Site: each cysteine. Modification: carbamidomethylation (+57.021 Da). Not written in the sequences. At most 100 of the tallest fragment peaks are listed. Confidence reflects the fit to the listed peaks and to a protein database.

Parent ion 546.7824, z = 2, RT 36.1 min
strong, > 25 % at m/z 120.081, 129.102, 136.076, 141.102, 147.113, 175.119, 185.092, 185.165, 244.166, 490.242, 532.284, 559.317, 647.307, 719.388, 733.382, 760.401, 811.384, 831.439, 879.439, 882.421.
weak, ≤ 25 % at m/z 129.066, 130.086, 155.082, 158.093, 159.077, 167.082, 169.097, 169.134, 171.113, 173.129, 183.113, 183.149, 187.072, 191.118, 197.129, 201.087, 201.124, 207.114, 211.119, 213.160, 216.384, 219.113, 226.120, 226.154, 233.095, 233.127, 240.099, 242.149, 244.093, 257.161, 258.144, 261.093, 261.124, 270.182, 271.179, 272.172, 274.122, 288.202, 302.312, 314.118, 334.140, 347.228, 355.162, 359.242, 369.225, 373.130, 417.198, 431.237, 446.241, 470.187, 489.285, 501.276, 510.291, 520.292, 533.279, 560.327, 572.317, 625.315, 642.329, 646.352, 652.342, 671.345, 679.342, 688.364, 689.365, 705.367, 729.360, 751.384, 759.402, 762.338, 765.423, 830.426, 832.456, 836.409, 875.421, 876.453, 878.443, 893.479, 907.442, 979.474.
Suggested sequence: IPAGEDYSLK
Confidence: confident
PTMs: none
Formula: C49H77N11O17
Mass error: +0.3 ppm
Intensity explained: 19%
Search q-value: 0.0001
Source protein: Protein SGT1 homolog (Sugt1, Q9CX34)
Protein positions: 183-192
Organism: Mus musculus
Explained peaks: y8 882.421; y7 811.384; y1-H2O 129.102; imm. Y 136.076; y1 147.113; y9²⁺ 490.242; y1-NH3 130.086; y9 979.474; y4 510.291; y3 347.228; y5 625.315; a2 183.149
Apparently also in the isolation window: DAGMFAPTQR (2+), giving y1 175.119; b2 187.072; b3 244.093; y4 501.276; y5 572.317; y6 719.388; y8 907.442

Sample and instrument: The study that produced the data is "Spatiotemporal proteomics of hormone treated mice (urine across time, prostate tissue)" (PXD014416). The sample was sourced from Mus musculus. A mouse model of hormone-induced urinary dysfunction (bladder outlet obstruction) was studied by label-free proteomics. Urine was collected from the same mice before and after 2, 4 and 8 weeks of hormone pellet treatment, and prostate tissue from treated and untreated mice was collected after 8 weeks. Sample details: material: prostate; treatment: untreated; time: 8 weeks. The peptides result from digestion with trypsin. Instrument = Q Exactive; fragmentation = HCD.